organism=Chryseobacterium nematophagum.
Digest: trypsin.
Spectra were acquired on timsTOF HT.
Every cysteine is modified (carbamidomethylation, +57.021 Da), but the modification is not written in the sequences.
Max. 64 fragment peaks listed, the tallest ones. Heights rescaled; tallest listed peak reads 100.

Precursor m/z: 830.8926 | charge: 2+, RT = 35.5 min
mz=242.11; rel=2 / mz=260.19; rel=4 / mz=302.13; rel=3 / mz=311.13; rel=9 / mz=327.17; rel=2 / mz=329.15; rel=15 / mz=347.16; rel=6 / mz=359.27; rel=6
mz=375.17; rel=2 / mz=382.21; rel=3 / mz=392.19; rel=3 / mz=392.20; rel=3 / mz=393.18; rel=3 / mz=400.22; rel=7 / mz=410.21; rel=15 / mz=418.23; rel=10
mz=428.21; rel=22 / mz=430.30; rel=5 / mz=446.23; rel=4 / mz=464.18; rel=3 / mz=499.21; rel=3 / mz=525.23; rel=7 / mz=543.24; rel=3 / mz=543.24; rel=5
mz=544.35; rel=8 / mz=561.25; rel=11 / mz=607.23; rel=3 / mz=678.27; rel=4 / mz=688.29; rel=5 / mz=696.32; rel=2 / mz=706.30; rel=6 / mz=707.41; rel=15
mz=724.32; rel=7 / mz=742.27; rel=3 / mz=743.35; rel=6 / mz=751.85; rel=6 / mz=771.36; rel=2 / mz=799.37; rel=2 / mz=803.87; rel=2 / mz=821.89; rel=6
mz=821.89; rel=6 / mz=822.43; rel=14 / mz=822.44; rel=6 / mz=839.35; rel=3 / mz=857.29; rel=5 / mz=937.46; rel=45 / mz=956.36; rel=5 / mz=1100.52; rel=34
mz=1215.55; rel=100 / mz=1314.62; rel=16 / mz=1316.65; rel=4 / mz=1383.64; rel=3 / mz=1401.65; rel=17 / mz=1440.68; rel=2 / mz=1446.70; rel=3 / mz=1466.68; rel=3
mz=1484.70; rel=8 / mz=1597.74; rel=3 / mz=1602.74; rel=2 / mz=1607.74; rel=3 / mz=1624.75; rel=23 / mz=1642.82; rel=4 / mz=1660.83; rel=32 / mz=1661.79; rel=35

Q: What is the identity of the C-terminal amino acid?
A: K, lysine.

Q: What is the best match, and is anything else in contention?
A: GTTSVDYN[Deamidated]DYNAVIK - very high

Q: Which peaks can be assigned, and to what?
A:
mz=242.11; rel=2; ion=b3-H2O / mz=260.19; rel=4; ion=y2 / mz=302.13; rel=3; ion=int SVD / mz=311.13; rel=9; ion=unassigned / mz=327.17; rel=2; ion=unassigned / mz=329.15; rel=15; ion=b4-H2O / mz=347.16; rel=6; ion=b4 / mz=359.27; rel=6; ion=y3
mz=375.17; rel=2; ion=unassigned / mz=382.21; rel=3; ion=unassigned / mz=392.19; rel=3; ion=unassigned / mz=392.20; rel=3; ion=unassigned / mz=393.18; rel=3; ion=unassigned / mz=400.22; rel=7; ion=unassigned / mz=410.21; rel=15; ion=unassigned / mz=418.23; rel=10; ion=a5
mz=428.21; rel=22; ion=b5-H2O / mz=430.30; rel=5; ion=y4 / mz=446.23; rel=4; ion=b5 / mz=464.18; rel=3; ion=int DYNA / mz=499.21; rel=3; ion=unassigned / mz=525.23; rel=7; ion=unassigned / mz=543.24; rel=3; ion=unassigned / mz=543.24; rel=5; ion=b6-H2O
mz=544.35; rel=8; ion=y5 / mz=561.25; rel=11; ion=b6 / mz=607.23; rel=3; ion=unassigned / mz=678.27; rel=4; ion=unassigned / mz=688.29; rel=5; ion=unassigned / mz=696.32; rel=2; ion=a7 / mz=706.30; rel=6; ion=b7-H2O / mz=707.41; rel=15; ion=y6
mz=724.32; rel=7; ion=b7 / mz=742.27; rel=3; ion=unassigned / mz=743.35; rel=6; ion=unassigned / mz=751.85; rel=6; ion=y13 2+ / mz=771.36; rel=2; ion=unassigned / mz=799.37; rel=2; ion=unassigned / mz=803.87; rel=2; ion=unassigned / mz=821.89; rel=6; ion=precursor-H2O 2+
mz=821.89; rel=6; ion=unassigned / mz=822.43; rel=14; ion=y7 / mz=822.44; rel=6; ion=unassigned / mz=839.35; rel=3; ion=b8 / mz=857.29; rel=5; ion=unassigned / mz=937.46; rel=45; ion=y8 / mz=956.36; rel=5; ion=unassigned / mz=1100.52; rel=34; ion=y9
mz=1215.55; rel=100; ion=y10 / mz=1314.62; rel=16; ion=y11 / mz=1316.65; rel=4; ion=unassigned / mz=1383.64; rel=3; ion=y12-H2O / mz=1401.65; rel=17; ion=y12 / mz=1440.68; rel=2; ion=unassigned / mz=1446.70; rel=3; ion=unassigned / mz=1466.68; rel=3; ion=unassigned
mz=1484.70; rel=8; ion=y13-H2O / mz=1597.74; rel=3; ion=unassigned / mz=1602.74; rel=2; ion=unassigned / mz=1607.74; rel=3; ion=unassigned / mz=1624.75; rel=23; ion=unassigned / mz=1642.82; rel=4; ion=unassigned / mz=1660.83; rel=32; ion=unassigned / mz=1661.79; rel=35; ion=unassigned

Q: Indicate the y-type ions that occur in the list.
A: y2, y3, y4, y5, y6, y7, y8, y9, y10, y11, y12 and y13.